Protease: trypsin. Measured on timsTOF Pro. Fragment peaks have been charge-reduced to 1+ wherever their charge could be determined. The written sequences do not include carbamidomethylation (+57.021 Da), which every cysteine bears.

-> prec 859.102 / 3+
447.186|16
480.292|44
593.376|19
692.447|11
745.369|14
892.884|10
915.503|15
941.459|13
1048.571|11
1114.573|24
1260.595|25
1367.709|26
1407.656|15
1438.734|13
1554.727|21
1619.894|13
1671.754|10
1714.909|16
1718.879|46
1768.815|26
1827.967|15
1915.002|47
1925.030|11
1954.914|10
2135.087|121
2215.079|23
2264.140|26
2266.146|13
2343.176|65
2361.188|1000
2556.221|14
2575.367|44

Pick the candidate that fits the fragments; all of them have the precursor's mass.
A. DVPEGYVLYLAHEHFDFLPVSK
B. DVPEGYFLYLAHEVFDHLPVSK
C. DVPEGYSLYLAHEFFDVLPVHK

DVPEGYSLYLAHEFFDVLPVHK, option C. Matched b and y ions by option: 4 for A, 4 for B and 12 for C.

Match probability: 0.99
Labelled peaks:
int. PEGY 447.186
y4 480.292
y5 593.376
y6 692.447
y11 1367.709
y12 1438.734
y14 1714.909
b15 1768.815
y15 1827.967
y16 1915.002
y18 2135.087
y19 2264.140
y20-H2O 2343.176
y20 2361.188